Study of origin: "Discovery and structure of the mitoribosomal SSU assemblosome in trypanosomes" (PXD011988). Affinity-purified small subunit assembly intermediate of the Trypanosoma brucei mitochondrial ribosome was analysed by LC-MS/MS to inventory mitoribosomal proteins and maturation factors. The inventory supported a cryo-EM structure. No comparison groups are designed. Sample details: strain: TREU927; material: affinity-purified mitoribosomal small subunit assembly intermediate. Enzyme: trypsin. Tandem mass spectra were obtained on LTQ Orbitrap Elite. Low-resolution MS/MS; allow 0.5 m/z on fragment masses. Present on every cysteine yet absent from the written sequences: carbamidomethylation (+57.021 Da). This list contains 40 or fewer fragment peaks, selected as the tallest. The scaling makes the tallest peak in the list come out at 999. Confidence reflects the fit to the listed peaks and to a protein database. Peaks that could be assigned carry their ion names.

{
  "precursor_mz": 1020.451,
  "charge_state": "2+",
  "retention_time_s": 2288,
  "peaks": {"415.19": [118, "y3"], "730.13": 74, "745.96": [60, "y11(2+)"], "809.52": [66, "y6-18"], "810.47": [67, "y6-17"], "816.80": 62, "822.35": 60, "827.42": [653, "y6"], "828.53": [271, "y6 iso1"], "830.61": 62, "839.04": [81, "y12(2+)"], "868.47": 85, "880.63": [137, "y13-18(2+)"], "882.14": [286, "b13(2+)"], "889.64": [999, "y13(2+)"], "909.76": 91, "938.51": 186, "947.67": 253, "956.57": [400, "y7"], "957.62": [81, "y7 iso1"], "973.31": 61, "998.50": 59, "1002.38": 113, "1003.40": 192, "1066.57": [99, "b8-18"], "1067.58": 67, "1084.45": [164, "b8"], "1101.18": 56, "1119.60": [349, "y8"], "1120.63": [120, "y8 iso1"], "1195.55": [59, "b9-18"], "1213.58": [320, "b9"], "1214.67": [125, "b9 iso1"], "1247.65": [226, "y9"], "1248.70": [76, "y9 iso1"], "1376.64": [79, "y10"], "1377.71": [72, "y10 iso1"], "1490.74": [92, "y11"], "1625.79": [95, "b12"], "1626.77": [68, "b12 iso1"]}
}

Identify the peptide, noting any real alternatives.
FDTWNEKYEPWEHMK [almost certain, 99%]